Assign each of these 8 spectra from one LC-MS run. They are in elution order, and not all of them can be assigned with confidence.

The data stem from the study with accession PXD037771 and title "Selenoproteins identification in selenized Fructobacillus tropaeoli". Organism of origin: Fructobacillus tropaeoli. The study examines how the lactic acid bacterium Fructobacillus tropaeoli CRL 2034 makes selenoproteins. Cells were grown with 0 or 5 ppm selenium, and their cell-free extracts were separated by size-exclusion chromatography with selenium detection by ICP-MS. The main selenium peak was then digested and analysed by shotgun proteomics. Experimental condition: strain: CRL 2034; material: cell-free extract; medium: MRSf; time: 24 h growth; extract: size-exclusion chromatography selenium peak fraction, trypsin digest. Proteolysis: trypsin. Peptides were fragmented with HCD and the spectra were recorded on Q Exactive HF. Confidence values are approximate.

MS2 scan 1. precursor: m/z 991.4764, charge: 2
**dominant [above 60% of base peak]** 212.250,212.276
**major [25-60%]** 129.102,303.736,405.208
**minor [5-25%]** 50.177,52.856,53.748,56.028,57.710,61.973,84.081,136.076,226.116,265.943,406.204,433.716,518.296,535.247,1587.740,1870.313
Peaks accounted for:
405.21,y5
518.30,y6
406.20,b3
535.25,b4
129.10,y1-18
84.08,immonium K-17
136.08,immonium Y
Proposed peptide: YNKETDGESNAAALLGGGSK (confidence 0.60)

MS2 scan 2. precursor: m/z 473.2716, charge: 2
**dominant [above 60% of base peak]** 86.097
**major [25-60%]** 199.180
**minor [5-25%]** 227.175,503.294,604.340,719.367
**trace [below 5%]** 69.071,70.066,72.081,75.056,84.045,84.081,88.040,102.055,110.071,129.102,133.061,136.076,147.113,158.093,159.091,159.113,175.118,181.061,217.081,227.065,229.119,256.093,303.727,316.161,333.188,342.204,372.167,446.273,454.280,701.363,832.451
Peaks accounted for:
175.12,y1
333.19,y3
446.27,y4
503.29,y5
604.34,y6
719.37,y7
832.45,y8
227.18,b2
342.20,b3
158.09,y1-17
316.16,y3-17
701.36,y7-18
199.18,a2
217.08,int(DT)
229.12,int(LD)
86.10,immonium L/I
88.04,immonium D
Proposed peptide: ILDTGLSAR (confidence 0.99)
Calculated monoisotopic mass: 944.5291 Da
Intensity explained: 86%
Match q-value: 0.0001
Residues whose order the peaks leave open: S7-A8

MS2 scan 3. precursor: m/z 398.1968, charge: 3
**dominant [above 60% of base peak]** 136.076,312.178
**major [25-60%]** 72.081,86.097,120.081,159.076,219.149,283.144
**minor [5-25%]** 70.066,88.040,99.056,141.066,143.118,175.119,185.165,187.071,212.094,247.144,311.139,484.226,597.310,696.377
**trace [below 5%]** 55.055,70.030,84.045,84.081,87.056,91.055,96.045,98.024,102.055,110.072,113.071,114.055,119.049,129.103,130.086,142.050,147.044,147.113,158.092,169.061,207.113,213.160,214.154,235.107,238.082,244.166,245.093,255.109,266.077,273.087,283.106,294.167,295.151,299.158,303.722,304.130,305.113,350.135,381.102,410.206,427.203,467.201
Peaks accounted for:
175.12,y1
312.18,y2
427.20,y3
484.23,y4
597.31,y5
299.16,y5^2
696.38,y6
187.07,b2
350.14,b3
158.09,y1-17
294.17,y2-18
295.15,y2-17
467.20,y4-17
169.06,b2-18
88.04,a1
159.08,a2
185.17,int(VL-28)
207.11,int(AY-28)
213.16,int(VL)
219.15,int(FV-28)
235.11,int(AY)
247.14,int(FV)
283.14,int(YF-28)
311.14,int(YF)
410.21,int(YFV)
72.08,immonium V
86.10,immonium L/I
110.07,immonium H
120.08,immonium F
136.08,immonium Y
Proposed peptide: DAYFVLGDHR (confidence 0.99)
Calculated monoisotopic mass: 1191.5673 Da
Intensity explained: 84%
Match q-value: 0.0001
Residues whose order the peaks leave open: D1-A2

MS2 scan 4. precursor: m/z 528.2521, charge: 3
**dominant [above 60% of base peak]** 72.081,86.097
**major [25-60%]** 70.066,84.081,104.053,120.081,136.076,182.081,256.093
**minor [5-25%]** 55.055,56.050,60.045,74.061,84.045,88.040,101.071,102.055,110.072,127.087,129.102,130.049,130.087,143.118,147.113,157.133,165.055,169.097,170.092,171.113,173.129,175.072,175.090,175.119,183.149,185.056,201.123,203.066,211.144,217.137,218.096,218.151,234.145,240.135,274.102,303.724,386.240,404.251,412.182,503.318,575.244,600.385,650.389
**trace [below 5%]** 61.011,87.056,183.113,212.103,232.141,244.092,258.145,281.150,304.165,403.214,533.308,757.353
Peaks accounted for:
147.11,y1
74.06,y1^2
218.15,y2
386.24,y4
533.31,y5
129.10,y1-18
130.09,y1-17
201.12,y2-17
240.14,int(PAA)
70.07,immonium P
84.05,immonium E-18
84.08,immonium K-17
88.04,immonium D
102.06,immonium E
104.05,immonium M
110.07,immonium H
120.08,immonium F
Proposed peptide: KFHDDFMEFPAAK (confidence 0.90)
Calculated monoisotopic mass: 1581.7286 Da
Intensity explained: 32%
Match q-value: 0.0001
Residues whose order the peaks leave open: K1-E8, P10-A11

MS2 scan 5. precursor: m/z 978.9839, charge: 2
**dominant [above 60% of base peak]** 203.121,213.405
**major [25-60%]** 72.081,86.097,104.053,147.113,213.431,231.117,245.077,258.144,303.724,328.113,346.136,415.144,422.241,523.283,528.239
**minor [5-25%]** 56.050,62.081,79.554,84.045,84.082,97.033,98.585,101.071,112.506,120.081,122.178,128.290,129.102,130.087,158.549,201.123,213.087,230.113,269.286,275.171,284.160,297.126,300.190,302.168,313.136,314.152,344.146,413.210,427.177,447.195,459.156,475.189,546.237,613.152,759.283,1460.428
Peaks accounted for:
147.11,y1
275.17,y2
422.24,y3
523.28,y4
231.12,b2
346.14,b3
475.19,b4
129.10,y1-18
130.09,y1-17
258.14,y2-17
203.12,a2
201.12,int(SL)
230.11,int(QT)
245.08,int(DE)
300.19,int(SLV)
344.15,int(VDE)
72.08,immonium V
84.05,immonium E-18
84.08,immonium K-17
86.10,immonium L/I
101.07,immonium Q
104.05,immonium M
120.08,immonium F
Proposed peptide: MVDETSLVGVSTSQTFQK (confidence 0.90)
Calculated monoisotopic mass: 1955.9510 Da
Intensity explained: 54%
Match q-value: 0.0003
Residues whose order the peaks leave open: M1-V2, T5-Q14

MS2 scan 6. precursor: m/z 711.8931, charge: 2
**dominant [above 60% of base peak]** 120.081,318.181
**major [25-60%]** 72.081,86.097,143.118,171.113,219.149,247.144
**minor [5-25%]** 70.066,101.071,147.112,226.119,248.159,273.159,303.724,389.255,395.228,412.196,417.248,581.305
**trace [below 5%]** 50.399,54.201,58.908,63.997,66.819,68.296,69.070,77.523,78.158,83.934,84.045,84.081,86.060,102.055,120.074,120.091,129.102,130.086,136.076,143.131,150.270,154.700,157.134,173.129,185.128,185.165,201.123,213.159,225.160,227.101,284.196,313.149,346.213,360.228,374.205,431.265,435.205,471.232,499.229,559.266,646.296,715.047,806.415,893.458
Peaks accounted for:
147.11,y1
248.16,y2
395.23,y3
581.31,y4
806.42,y6
893.46,y7
171.11,b2
318.18,b3
417.25,b4
129.10,y1-18
130.09,y1-17
143.12,a2
389.26,a4
173.13,int(IS-28)
185.17,int(VI-28)
201.12,int(IS)
213.16,int(VI)
219.15,int(VF-28)
226.12,int(PQ)
247.14,int(VF)
313.15,int(SPQ)
346.21,int(VFV)
360.23,int(FVI)
412.20,int(PQW)
499.23,int(SPQW)
559.27,int(PQWF)
70.07,immonium P
72.08,immonium V
84.05,immonium Q-17
84.08,immonium K-17
86.10,immonium L/I
101.07,immonium Q
120.08,immonium F
Proposed peptide: AVFVISPQWFTK (confidence 0.99)
Calculated monoisotopic mass: 1421.7707 Da
Intensity explained: 85%
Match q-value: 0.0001
Residues whose order the peaks leave open: A1-V2, P7-Q8

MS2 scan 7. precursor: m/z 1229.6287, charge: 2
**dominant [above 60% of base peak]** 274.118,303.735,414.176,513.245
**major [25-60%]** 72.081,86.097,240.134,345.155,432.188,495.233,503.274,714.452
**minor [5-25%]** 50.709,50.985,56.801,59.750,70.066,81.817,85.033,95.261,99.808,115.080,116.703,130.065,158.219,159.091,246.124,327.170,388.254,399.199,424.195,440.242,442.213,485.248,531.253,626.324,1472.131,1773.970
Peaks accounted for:
388.25,y3
503.27,y4
274.12,b2
345.16,b3
432.19,b4
531.25,b5
414.18,b4-18
513.25,b5-18
626.32,b6-18
246.12,a2
70.07,immonium P
72.08,immonium V
86.10,immonium L/I
159.09,immonium W
Proposed peptide: SWASVLPDGGTTDQISNLIDQIK (confidence 0.90)
Calculated monoisotopic mass: 2457.2387 Da
Intensity explained: 54%
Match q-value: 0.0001
Residues whose order the peaks leave open: S1-W2, L6-I19, Q21-K23

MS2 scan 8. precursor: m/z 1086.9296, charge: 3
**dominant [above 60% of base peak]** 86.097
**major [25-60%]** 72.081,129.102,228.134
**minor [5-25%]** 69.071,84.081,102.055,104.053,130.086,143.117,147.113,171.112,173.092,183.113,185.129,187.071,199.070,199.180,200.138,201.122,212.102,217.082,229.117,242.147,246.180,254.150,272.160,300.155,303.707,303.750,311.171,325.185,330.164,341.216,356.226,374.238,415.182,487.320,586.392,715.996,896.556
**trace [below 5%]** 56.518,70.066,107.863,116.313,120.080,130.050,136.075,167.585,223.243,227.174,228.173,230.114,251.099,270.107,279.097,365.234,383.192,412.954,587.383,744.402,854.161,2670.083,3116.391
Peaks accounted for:
147.11,y1
246.18,y2
374.24,y3
487.32,y4
586.39,y5
896.56,y8
228.17,b2
744.40,b7
129.10,y1-18
130.09,y1-17
356.23,y3-18
254.15,int(AVT-18)
272.16,int(AVT)
300.16,int(GEL)
311.17,int(PNV)
341.22,int(VLQ)
70.07,immonium P
72.08,immonium V
84.08,immonium K-17
86.10,immonium L/I
102.06,immonium E
104.05,immonium M
120.08,immonium F
Proposed peptide: KVGMTQVFTESGELIAVTAVEATPNVVLQVK (confidence 0.90)
Calculated monoisotopic mass: 3257.7581 Da
Intensity explained: 55%
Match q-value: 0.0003
Residues whose order the peaks leave open: K1-V2, G3-V7, F8-T23, P24-V26